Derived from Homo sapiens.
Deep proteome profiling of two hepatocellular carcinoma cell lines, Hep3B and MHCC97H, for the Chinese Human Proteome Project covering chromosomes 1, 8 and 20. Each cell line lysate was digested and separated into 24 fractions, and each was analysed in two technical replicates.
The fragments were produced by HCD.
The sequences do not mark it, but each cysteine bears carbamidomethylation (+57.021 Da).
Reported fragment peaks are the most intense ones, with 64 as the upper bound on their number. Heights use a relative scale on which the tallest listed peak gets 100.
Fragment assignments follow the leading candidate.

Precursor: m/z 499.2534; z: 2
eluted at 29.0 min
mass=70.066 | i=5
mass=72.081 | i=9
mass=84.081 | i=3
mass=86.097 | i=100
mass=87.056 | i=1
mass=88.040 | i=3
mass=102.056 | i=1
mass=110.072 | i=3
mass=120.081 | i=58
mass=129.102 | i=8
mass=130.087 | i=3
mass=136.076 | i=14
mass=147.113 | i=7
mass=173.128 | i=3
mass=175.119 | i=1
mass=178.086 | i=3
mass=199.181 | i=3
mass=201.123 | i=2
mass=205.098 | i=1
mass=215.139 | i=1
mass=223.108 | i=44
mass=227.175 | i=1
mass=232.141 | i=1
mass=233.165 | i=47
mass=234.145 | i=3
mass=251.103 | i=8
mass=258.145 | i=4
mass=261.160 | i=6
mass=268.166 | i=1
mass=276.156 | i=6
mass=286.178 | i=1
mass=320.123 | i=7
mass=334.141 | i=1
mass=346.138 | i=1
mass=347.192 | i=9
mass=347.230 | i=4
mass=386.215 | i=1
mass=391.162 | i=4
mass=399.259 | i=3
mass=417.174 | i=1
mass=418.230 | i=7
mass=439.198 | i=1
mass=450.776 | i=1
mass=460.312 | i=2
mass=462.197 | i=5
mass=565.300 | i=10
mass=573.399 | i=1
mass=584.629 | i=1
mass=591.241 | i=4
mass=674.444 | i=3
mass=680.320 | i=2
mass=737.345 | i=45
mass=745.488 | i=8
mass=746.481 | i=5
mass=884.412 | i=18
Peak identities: 147.11 [y1 +K] | 276.16 [y2 +E] | 347.19 [y3 +A] | 418.23 [y4 +A] | 565.30 [y5 +F] | 680.32 [y6 +D] | 737.35 [y7 +G] | 884.41 [y8 +F] | 261.16 [b2 +LF] | 129.10 [y1-H2O] | 130.09 [y1-NH3] | 258.15 [y2-H2O] | 233.17 [a2] | 205.10 [internal-FG] | 320.12 [internal-FGD] | 334.14 [internal-DFA] | 391.16 [internal-GDFA] | 84.08 [imm(K-NH3)] | 86.10 [imm(L/I)] | 88.04 [imm(D)] | 102.06 [imm(E)] | 120.08 [imm(F)]
Peptide: LFGDFAAEK
Reliability: secure
Mods: none; Elemental formula: C47H68N10O14; Error: +0.6 ppm; Explained intensity: 71%; Protein match: Ribosome biogenesis regulatory protein homolog (RRS1, Q15050); Residues: 257-265; Protein's organism: Homo sapiens; Measured neutral mass: 996.492 Da; Order taken from the database: none